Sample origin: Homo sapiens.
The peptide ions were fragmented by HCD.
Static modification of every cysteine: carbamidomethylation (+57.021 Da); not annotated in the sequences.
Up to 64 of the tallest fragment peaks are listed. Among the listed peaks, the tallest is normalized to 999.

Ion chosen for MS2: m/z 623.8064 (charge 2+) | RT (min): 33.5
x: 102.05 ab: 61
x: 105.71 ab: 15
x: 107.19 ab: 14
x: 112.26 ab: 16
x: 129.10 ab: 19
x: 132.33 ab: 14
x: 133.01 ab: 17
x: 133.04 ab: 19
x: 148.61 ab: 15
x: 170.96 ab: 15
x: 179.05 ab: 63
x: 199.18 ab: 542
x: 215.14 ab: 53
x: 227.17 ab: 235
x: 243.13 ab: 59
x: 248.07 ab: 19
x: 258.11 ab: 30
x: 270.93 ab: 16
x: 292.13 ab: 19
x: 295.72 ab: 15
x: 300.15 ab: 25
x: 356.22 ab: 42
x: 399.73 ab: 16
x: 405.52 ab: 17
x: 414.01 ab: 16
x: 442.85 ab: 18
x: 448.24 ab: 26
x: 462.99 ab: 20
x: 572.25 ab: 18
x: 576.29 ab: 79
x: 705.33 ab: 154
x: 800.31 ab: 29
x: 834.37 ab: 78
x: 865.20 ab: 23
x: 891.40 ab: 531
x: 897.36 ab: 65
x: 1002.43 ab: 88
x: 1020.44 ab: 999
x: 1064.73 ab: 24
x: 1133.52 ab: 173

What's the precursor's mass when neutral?
The calculation (m/z − 1.00728) × 2 returns 1245.598 Da.

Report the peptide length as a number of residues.
The peptide is 10 residues long.

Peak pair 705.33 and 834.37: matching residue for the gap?
Observed 129.04, residue mass 129.04, matched to glutamate (E).

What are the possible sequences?
LLEGEEQRLC
Posterior probability: 99%
Runners-up: none close

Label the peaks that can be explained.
{"102.05": "E immonium", "133.04": "C(cam) immonium", "179.05": "y1", "199.18": "a2", "215.14": "LE-CO internal", "227.17": "b2", "243.13": "LE internal", "258.11": "EQ internal", "292.13": "y2", "300.15": "LEG internal", "356.22": "b3", "448.24": "y3", "576.29": "y4", "705.33": "y5", "834.37": "y6", "891.40": "y7", "1002.43": "y8-H2O", "1020.44": "y8", "1133.52": "y9"}

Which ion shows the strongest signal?
You are looking at y8 at m/z 1020.44, which corresponds to the last 8 residues (EGEEQRLC), charge 1+.

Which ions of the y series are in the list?
y1, y2, y3, y4, y5, y6, y7, y8 and y9.